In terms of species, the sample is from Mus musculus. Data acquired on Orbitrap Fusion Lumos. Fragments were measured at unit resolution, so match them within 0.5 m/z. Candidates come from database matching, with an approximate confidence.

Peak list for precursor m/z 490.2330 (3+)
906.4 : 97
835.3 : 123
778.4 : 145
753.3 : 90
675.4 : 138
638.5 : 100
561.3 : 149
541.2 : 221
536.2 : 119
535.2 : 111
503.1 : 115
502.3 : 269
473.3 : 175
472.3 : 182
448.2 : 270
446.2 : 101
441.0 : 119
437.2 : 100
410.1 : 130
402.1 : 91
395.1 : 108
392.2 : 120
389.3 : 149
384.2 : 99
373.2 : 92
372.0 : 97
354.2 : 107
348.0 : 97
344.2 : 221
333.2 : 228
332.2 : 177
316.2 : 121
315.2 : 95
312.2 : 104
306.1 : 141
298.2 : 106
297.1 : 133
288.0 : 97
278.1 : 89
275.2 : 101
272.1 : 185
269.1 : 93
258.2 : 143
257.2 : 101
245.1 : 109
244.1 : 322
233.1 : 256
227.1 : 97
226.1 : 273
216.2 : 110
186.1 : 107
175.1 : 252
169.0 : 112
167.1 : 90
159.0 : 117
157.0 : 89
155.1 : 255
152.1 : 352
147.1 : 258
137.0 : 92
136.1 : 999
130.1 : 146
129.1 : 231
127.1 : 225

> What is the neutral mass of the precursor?
1467.677 Da, calculated as (m/z − 1.00728) × 3.

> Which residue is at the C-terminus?
Residue: lysine (K).

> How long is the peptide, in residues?
16 amino acid residues.

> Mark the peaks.
244.1 (y2), 226.1 (b3), 147.1 (y1), 155.1 (b2), 129.1 (y1-H2O), 127.1 (a2), 541.2 (y5), 778.4 (y8-H3PO4), 297.1 (b4 or b8 2+), 638.5 (y6), 437.2 (a6), 906.4 (y10-H3PO4), 373.2 (y3)

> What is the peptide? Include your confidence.
GPAAAPGAAS[+79.9663]PPAEPK
Match probability: 0.99

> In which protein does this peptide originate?
Ubiquilin-2 (Ubqln2, Q9QZM0), residues 16 to 31.

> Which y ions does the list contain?
y1, y2, y3, y5 and y6.